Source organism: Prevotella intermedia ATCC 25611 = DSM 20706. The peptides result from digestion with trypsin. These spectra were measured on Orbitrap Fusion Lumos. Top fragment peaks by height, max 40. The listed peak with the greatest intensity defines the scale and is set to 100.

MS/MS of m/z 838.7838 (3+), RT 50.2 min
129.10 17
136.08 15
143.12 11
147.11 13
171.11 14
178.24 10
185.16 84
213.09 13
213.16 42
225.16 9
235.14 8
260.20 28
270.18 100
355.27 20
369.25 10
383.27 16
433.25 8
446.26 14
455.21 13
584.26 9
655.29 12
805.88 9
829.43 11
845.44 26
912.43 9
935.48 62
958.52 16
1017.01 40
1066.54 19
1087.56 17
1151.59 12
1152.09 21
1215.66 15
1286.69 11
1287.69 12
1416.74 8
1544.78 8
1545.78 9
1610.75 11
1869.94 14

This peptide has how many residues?
Peptide length = 23 residues.

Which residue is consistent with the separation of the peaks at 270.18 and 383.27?
The peaks are 113.09 apart, matching leucine or isoleucine (L/I) with residue mass 113.08.

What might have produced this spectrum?
LVGLVYPDLEEAKELGLNDADIK
Estimated confidence: very strong

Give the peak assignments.
- 147.11: y1
- 260.20: y2
- 446.26: y4
- 845.44: y8
- 958.52: y9
- 1087.56: y10
- 1215.66: y11
- 1286.69: y12
- 1544.78: y14
- 829.43: y15²⁺
- 1869.94: y17
- 935.48: y17²⁺
- 1017.01: y18²⁺
- 1066.54: y19²⁺
- 1151.59: y21²⁺
- 213.16: b2
- 270.18: b3
- 383.27: b4
- 129.10: y1-H2O
- 185.16: a2
- 355.27: a4
- 143.12: int GL-CO
- 171.11: int GL
- 213.09: int PD
- 369.25: int VGLV
- 433.25: int GLVY
- 455.21: int PDLE
- 584.26: int PDLEE
- 655.29: int PDLEEA
- 136.08: imm. Y
- 1152.09: y21²⁺ isotope
- 1287.69: y12 isotope
- 1545.78: y14 isotope

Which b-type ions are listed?
b2, b3 and b4.

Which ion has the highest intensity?
m/z 270.18 corresponds to b3, i.e. the first 3 residues (LVG), charge 1+.